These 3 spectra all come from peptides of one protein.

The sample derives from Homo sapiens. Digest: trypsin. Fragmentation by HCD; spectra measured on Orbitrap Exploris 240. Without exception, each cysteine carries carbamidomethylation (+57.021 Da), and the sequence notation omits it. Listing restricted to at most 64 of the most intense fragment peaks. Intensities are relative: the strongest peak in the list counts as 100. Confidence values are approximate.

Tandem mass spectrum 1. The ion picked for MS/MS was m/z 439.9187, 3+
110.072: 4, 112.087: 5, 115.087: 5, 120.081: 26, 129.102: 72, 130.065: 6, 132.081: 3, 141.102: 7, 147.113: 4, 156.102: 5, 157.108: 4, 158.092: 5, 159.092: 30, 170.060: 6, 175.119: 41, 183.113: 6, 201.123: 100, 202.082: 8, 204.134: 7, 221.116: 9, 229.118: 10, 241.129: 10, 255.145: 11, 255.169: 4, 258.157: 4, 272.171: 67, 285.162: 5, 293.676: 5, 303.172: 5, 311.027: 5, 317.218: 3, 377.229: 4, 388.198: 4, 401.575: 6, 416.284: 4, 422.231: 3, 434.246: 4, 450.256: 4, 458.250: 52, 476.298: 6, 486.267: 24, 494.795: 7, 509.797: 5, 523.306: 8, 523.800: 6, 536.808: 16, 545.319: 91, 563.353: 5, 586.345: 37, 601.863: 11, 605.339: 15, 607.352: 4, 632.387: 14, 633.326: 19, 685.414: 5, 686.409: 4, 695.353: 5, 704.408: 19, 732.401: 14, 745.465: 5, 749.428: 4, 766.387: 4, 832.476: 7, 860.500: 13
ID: DLTRFVKWPR, probability 99%
Annotated peaks: y_1 +R at 175.119, y_2 +P at 272.171, y_3 +W at 458.250, y_4 +K at 586.345, y_4++ at 293.676, y_5 +V at 685.414, y_6 +F at 832.476, y_7++ +R at 494.795, y_8++ +T at 545.319, y_9++ +L at 601.863, y_9+++ at 401.575, b_2 +DL at 229.118, b_4 +TR at 486.267, b_6 +FV at 732.401, b_7 +K at 860.500, y_1-H2O at 157.108, y_1-NH3 at 158.092, y_2-NH3 at 255.145, y_3-NH3++ at 221.116, y_4-NH3++ at 285.162, y_8-NH3++ at 536.808, a_2 at 201.123, a_6 at 704.408, precursor-NH3+++ at 434.246, TR internal at 258.157, imm R-NH3 at 112.087, imm F at 120.081, imm W at 159.092

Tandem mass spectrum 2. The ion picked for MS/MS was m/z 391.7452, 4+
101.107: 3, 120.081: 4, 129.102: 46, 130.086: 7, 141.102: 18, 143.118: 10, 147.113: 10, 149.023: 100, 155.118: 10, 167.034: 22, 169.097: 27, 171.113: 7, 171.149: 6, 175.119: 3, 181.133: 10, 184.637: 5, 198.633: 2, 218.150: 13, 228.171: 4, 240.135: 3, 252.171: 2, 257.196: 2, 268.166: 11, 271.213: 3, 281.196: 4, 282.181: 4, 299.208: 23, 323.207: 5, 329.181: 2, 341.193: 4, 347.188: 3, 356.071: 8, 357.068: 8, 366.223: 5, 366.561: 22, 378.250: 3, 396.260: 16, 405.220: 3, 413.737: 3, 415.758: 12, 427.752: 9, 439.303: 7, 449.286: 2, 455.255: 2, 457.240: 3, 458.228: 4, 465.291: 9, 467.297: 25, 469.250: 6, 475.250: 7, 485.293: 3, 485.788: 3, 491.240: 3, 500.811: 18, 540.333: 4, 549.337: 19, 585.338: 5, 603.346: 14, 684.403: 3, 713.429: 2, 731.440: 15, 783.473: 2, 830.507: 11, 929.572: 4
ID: KVAPAPAVVKKQEAK, probability 99%
Annotated peaks: y_1 +K at 147.113, y_2 +A at 218.150, y_3 +E at 347.188, y_4 +Q at 475.250, y_5 +K at 603.346, y_6 +K at 731.440, y_6++ at 366.223, y_7 +V at 830.507, y_7++ at 415.758, y_8 +V at 929.572, y_8++ at 465.291, y_9++ +A at 500.811, y_10++ +P at 549.337, y_10+++ at 366.561, b_2 +KV at 228.171, b_3 +A at 299.208, b_4 +P at 396.260, b_4++ at 198.633, b_5 +A at 467.297, y_1-H2O at 129.102, y_1-NH3 at 130.086, y_3-H2O at 329.181, y_4-H2O at 457.240, y_4-NH3 at 458.228, y_5-H2O at 585.338, y_6-H2O at 713.429, y_10-H2O++ at 540.333, b_3-H2O at 281.196, b_3-NH3 at 282.181, b_3-H2O++ at 141.102, b_4-H2O at 378.250, b_5-H2O at 449.286, a_1 at 101.107, a_3 at 271.213, a_5 at 439.303, VA-CO internal at 143.118, AP internal at 169.097, VA internal at 171.113, APA internal at 240.135, KK internal at 257.196, VAP internal at 268.166

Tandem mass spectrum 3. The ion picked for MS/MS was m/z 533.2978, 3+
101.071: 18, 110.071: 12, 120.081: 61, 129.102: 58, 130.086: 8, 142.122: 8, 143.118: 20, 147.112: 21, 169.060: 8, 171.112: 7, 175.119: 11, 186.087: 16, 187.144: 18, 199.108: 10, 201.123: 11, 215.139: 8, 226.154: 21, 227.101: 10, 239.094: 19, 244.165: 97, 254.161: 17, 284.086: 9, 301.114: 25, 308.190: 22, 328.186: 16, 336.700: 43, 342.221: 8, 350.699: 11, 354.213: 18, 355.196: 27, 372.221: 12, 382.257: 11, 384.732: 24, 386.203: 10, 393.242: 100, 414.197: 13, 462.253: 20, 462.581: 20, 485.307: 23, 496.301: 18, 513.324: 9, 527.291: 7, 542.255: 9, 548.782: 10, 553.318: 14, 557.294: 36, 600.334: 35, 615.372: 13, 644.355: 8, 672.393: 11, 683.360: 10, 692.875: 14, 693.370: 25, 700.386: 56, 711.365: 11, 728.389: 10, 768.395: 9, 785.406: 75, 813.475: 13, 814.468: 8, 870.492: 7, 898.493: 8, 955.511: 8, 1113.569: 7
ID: RPKNFGIGQDIQPK, probability 99%
Annotated peaks: y_1 +K at 147.112, y_2 +P at 244.165, y_3 +Q at 372.221, y_4 +I at 485.307, y_5 +D at 600.334, y_6 +Q at 728.389, y_7 +G at 785.406, y_8 +I at 898.493, y_9 +G at 955.511, b_2 +RP at 254.161, b_3 +K at 382.257, b_4 +N at 496.301, b_6 +FG at 700.386, b_6++ at 350.699, b_7 +I at 813.475, b_8 +G at 870.492, b_10 +QD at 1113.569, b_10++ at 557.294, y_1-H2O at 129.102, y_1-NH3 at 130.086, y_2-H2O at 226.154, y_3-H2O at 354.213, y_3-NH3 at 355.196, y_6-NH3 at 711.365, y_7-NH3 at 768.395, b_6-NH3 at 683.360, b_10-NH3++ at 548.782, a_6 at 672.393, precursor-H2O+++ at 527.291, GI-CO internal at 143.118, GI internal at 171.112, GQ internal at 186.087, GQD internal at 301.114, IGQD internal at 414.197, imm Q at 101.071, imm F at 120.081

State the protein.
Large ribosomal subunit protein eL8 (RPL7A, P62424).

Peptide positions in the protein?
KVAPAPAVVKKQEAK (11-25), RPKNFGIGQDIQPK (35-48), DLTRFVKWPR (50-59).

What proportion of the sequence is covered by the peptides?
39 of its 266 residues (15%).